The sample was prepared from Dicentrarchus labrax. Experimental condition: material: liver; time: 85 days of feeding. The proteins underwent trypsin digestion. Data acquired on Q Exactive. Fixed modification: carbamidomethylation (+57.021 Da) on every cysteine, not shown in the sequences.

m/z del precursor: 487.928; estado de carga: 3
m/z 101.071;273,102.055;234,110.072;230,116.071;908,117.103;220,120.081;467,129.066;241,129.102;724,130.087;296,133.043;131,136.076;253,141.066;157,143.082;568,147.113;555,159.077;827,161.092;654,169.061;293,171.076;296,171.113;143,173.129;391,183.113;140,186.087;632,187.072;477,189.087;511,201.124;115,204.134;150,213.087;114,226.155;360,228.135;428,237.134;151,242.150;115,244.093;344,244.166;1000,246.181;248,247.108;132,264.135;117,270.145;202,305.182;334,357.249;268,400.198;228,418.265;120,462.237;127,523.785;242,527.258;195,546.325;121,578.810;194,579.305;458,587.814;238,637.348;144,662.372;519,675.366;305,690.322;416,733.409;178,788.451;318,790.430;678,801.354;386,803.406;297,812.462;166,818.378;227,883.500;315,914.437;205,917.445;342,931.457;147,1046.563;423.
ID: STVQYASRPDLPK - 0.99
Modifications: none | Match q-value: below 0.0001 | Observed mass: 1460.762 Da | Order not fixed by the main ion series: S1-T2, S7-D10
What each peak is:
- Imm-Q, 101.07
- y1-H2O, 129.10
- y1-NH3, 130.09
- Imm-Y, 136.08
- y1, 147.11
- a2, 161.09
- b2-H2O, 171.08
- b2, 189.09
- y2-H2O, 226.16
- y2, 244.17
- b3-H2O, 270.15
- y3, 357.25
- internal VQYA, 462.24
- y9²⁺, 523.79
- y10-H2O²⁺, 578.81
- y10-NH3²⁺, 579.31
- y10²⁺, 587.81
- y11²⁺, 637.35
- y7, 812.46
- y8, 883.50
- y9, 1046.56